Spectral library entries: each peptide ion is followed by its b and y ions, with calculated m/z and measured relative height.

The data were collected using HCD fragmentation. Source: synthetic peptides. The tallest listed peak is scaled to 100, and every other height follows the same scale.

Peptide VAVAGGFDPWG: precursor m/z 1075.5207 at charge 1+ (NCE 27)
359.1714;100 [y3+]
717.3566;74 [b8+]
474.1983;35 [y4+]
735.3097;20 [y7+]
270.1812;18 [b3+]
806.3468;18 [y8+]
341.2183;17 [b4+]
602.3297;16 [b7+]
455.2613;11 [b6+]
262.1186;10 [y2+]
1000.4887;10 [b10+]
398.2398;7 [b5+]
905.4152;6 [y9+]
171.1128;5 [b2+]
621.2667;3 [y5+]
678.2882;3 [y6+]
814.4094;3 [b9+]

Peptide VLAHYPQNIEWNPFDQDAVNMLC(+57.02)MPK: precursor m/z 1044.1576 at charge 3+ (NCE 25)
833.3753;100 [y14++]
1465.7223;64 [b12+]
1165.6000;50 [b10+]
893.4042;46 [y7+]
244.1656;44 [y2+]
1665.7433;37 [y14+]
1036.5575;35 [b9+]
1063.5098;29 [y9+]
1351.6793;29 [b11+]
375.2061;28 [y3+]
992.4726;26 [y8+]
535.2367;22 [y4+]
1421.6222;22 [y12+]
1178.5366;20 [y10+]
584.3191;19 [b5+]
1306.5952;18 [y11+]
890.3968;17 [y15++]
583.3036;16 [b10++]
733.3647;16 [b12++]
648.3207;15 [y5+]
676.3433;15 [b11++]
779.3613;13 [y6+]
923.4734;12 [b8+]
781.8912;8 [b13++]
1119.5343;7 [b19++]
1242.0760;7 [b21++]
421.2558;6 [b4+]
518.7823;6 [b9++]
912.9388;6 [b15++]
462.2403;5 [b8++]
1034.4816;5 [b17++]
1176.5558;5 [b20++]
147.1128;4 [y1+]
213.1598;4 [b2+]
809.4304;4 [b7+]
983.4365;4 [y16++]
1070.0001;4 [b18++]

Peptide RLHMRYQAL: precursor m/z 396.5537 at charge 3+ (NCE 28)
493.2611;100 [b7++]
132.1019;42 [y1+]
528.7796;33 [b8++]
494.2609;15 [y4+]
429.2318;14 [b6++]
347.7001;13 [b5++]
407.2514;8 [b3+]
203.1390;7 [y2+]
204.1293;7 [b3++]
270.1924;7 [b2+]
781.4025;7 [y6+]
391.2049;6 [y6++]
538.2919;3 [b4+]
650.3621;3 [y5+]

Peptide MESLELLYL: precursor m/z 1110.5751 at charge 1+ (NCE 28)
703.3331;100 [b6+]
590.2490;54 [b5+]
816.4172;43 [b7+]
261.0904;27 [b2+]
348.1224;25 [b3+]
461.2065;20 [b4+]
295.1652;16 [y2+]
979.4805;12 [b8+]